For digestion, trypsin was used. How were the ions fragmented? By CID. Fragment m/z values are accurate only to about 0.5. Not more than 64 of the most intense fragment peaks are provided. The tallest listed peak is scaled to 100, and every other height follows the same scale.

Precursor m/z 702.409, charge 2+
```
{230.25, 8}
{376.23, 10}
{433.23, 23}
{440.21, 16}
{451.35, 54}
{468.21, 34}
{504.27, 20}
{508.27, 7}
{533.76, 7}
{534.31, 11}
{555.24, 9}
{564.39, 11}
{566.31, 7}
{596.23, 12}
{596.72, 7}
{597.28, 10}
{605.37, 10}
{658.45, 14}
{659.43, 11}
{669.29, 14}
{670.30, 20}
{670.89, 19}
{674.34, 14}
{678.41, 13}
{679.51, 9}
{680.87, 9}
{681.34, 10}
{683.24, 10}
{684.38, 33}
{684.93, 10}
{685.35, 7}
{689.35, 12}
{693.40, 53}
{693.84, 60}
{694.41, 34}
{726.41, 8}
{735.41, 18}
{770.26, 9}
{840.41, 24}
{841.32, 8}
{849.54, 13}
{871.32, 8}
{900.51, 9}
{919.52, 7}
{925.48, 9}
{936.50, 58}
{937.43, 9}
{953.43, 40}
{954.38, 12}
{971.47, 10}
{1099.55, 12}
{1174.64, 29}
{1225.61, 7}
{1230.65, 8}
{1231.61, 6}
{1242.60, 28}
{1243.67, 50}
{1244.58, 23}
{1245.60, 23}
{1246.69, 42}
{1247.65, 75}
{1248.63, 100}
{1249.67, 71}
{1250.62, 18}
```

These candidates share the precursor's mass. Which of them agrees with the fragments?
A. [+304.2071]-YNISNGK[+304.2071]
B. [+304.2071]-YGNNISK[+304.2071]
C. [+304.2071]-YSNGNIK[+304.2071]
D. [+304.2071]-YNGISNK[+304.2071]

Option: C; peptide: [+304.2071]-YSNGNIK[+304.2071]. Count of matched b and y ions: 5 for A, 5 for B, 12 for C and 4 for D.

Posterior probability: 0.99
Explained peaks:
433.23	y1-18
440.21	a1
451.35	y1
468.21	b1
555.24	b2
564.39	y2
669.29	b3
678.41	y3
693.84	precursor-18^2+
726.41	b4
735.41	y4
840.41	b5
841.32	b5 isotope
849.54	y5
919.52	y6-17
925.48	a6
936.50	y6
937.43	y6 isotope
953.43	b6
954.38	b6 isotope